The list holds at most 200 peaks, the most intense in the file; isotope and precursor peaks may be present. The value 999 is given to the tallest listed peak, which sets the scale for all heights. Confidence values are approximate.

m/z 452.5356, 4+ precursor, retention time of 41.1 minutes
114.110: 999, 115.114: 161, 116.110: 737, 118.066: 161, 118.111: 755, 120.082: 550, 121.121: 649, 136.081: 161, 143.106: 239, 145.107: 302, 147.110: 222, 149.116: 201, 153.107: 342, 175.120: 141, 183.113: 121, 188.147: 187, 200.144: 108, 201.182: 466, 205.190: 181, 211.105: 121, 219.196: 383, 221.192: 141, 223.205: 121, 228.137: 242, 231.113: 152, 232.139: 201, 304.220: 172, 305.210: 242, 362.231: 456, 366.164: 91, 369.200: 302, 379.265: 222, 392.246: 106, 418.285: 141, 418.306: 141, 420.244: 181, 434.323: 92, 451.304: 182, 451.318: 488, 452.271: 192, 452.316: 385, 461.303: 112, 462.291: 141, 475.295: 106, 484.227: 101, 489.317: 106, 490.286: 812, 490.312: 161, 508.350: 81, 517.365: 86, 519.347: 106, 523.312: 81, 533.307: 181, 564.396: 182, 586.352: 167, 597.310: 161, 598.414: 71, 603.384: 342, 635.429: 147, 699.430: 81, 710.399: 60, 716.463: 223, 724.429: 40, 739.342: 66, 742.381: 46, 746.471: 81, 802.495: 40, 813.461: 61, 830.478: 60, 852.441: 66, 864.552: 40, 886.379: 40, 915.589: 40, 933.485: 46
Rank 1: [+304.2054]-GQILNLTQALK[+304.2054] [99%]
Mods: an iTRAQ 8-plex tag on the N-terminus and an iTRAQ 8-plex tag on K11; Error: -3.1 ppm; Intensity explained: 41%; Bond coverage: 8 of 10; Observed mass: 1806.113 Da; Order not fixed by the main ion series: T7-Q8, L10-K11
Fragment ions:
  564.396 y2
  635.429 y3
  864.552 y5
  489.317 y6(2+)
  362.231 b1
  490.286 b2
  603.384 b3
  716.463 b4
  746.471 y4-NH3
  586.352 b3-NH3
  699.430 b4-NH3
  813.461 b5-NH3
  462.291 a2
  305.210 cleaved tag
  114.110 reporter
  115.114 reporter
  116.110 reporter
  118.111 reporter
  121.121 reporter

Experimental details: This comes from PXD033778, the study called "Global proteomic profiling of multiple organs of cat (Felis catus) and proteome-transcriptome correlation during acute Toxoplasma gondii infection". The biological material was derived from Felis catus. Digestion protease: trypsin. Instrument for these spectra: TripleTOF 5600.